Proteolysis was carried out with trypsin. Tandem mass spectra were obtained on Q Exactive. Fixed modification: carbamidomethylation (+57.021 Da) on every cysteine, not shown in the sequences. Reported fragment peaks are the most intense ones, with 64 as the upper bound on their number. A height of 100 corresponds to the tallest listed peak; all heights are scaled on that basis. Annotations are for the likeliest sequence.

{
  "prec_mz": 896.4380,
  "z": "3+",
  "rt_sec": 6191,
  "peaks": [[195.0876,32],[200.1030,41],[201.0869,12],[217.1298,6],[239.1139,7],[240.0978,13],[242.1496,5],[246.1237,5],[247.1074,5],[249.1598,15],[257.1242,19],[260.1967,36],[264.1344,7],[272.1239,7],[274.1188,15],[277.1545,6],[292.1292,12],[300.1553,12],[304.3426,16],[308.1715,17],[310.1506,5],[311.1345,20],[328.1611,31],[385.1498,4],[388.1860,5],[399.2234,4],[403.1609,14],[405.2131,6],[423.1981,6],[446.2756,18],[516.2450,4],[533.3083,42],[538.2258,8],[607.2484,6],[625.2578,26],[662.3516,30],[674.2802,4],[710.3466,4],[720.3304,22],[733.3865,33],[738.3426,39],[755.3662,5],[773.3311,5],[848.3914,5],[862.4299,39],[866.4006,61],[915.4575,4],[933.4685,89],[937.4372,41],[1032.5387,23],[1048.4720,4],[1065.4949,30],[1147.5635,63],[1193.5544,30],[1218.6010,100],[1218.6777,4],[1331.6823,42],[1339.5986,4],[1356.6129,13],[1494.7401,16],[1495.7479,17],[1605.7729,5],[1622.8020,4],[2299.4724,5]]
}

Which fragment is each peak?
195.0876 [b2], 200.1030 [QA internal], 201.0869 [AE internal], 242.1496 [LQ internal], 246.1237 [SW-CO internal], 249.1598 [YL-CO internal], 257.1242 [QQ internal], 260.1967 [y2], 264.1344 [QY-CO internal], 272.1239 [AEA internal], 274.1188 [SW internal], 277.1545 [YL internal], 292.1292 [QY internal], 300.1553 [LAD internal], 308.1715 [b3], 328.1611 [QAQ internal], 385.1498 [ESW-H2O internal], 399.2234 [LADV internal], 403.1609 [ESW internal], 405.2131 [QYL internal], 423.1981 [b4], 446.2756 [y3], 516.2450 [ESWL internal], 533.3083 [y4], 538.2258 [b5], 607.2484 [b6-H2O], 625.2578 [b6], 662.3516 [y5], 710.3466 [a7], 720.3304 [b7-H2O], 733.3865 [y6], 738.3426 [b7], 848.3914 [b8-H2O], 862.4299 [y7], 866.4006 [b8], 915.4575 [y8-H2O], 933.4685 [y8], 937.4372 [b9], 1032.5387 [y9], 1048.4720 [b10-NH3], 1065.4949 [b10], 1147.5635 [y10], 1193.5544 [b11], 1218.6010 [y11], 1331.6823 [y12], 1339.5986 [b12-NH3], 1356.6129 [b12], 1494.7401 [y13], 1495.7479 [y13 iso1], 1605.7729 [y14-NH3], 1622.8020 [y14]

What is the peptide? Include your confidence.
GHLDDSLQAQQYLADVAEAESWLK
How sure: confident

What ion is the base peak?
That's y11 at m/z 1218.6010, in other words the last 11 residues (ADVAEAESWLK), charge 1+.

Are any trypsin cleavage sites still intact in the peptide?
The peptide contains none.